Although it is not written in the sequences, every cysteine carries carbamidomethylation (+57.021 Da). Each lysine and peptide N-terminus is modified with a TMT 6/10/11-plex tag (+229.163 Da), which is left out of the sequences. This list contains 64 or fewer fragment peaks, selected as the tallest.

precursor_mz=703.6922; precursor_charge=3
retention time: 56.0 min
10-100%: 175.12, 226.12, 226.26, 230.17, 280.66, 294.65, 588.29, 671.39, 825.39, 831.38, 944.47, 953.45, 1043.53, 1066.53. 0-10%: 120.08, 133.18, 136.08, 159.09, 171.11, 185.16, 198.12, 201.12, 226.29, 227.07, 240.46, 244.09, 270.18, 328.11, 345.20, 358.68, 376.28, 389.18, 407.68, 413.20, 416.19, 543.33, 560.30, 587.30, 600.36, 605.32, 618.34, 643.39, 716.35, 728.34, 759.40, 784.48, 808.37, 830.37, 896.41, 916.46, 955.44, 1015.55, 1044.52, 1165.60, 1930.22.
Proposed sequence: DGWQDIVIGAPQYFDR
Chance of being right: 0.99
Intensity explained: 70%
Observed mass: 2108.055 Da
Order taken from the database: G2-W3, Q12-D15
Peak annotations:
831.38	b5
953.45	y8
825.39	y6
175.12	y1
1066.53	y9
944.47	b6
226.12	PQ internal
588.29	b3
230.17	whole tag
1043.53	b7
120.08	immonium F
716.35	b4
1165.60	y10
171.11	IG internal
413.20	y6²⁺
560.30	a3
345.20	b1
389.18	PQY internal
896.41	y7
159.09	immonium W
136.08	immonium Y
808.37	y6-NH3
728.34	y5
198.12	PQ-CO internal
244.09	QD internal
270.18	VIG internal

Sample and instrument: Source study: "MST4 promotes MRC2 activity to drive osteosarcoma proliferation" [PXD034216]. Species of origin: Homo sapiens. Experimental condition: strain: SaOS-2; material: osteosarcoma cells; tmt mix: MST4 overexpression and empty vector control, three replicates each. Proteolytic enzyme: trypsin. MS instrument: Orbitrap Fusion | fragmentation: HCD.